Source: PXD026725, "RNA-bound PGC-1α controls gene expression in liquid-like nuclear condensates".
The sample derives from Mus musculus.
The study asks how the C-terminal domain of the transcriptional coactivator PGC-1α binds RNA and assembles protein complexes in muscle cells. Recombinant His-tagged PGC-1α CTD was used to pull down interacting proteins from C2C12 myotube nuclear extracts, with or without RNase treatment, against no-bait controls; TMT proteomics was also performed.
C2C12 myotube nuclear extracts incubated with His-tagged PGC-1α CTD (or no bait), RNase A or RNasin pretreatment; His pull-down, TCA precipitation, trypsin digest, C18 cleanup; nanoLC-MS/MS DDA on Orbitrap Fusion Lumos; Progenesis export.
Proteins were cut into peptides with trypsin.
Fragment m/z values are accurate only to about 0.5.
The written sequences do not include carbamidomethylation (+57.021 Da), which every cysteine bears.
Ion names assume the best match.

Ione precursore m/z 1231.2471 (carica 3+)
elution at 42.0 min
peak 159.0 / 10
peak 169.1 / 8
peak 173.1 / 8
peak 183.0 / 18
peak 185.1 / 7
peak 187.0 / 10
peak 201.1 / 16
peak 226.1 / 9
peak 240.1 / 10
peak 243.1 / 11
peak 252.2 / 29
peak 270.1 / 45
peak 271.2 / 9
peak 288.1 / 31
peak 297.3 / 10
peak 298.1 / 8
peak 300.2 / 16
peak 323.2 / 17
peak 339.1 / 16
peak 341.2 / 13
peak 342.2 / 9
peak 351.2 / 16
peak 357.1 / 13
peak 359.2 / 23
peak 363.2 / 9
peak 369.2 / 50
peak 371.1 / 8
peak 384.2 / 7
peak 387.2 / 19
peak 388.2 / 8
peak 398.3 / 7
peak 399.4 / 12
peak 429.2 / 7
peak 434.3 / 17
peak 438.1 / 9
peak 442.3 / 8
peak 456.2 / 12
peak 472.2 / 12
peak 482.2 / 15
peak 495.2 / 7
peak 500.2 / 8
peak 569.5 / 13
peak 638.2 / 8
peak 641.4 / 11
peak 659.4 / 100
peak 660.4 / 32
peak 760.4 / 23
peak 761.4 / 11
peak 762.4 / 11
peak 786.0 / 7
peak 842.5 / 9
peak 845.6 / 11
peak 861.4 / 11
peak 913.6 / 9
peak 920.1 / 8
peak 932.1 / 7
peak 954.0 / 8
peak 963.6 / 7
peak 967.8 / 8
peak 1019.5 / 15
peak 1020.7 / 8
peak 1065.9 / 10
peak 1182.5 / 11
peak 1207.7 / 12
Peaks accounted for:
a2 173.1
b2-18 183.0
b2 201.1
b3-18 270.1
b3 288.1
a4 359.2
y3 363.2
b4-18 369.2
b4 387.2
y4 434.3
b5 500.2
y6-18 641.4
y6 659.4
y6 isotope 660.4
y7 760.4
y7 isotope 761.4
y8 861.4
y10 1019.5
y12 1207.7
Sequences that fit:
- EASVLSPTATSSGKDSHISPVSDACSTGTTTPQASEK, probability 90%
Chemical formula: C150H247N43O63S | Calculated mass: 3690.7167 Da | Mass error: +0.8 ppm | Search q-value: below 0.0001 | Organism: Mus musculus | Measured neutral mass: 3690.719 Da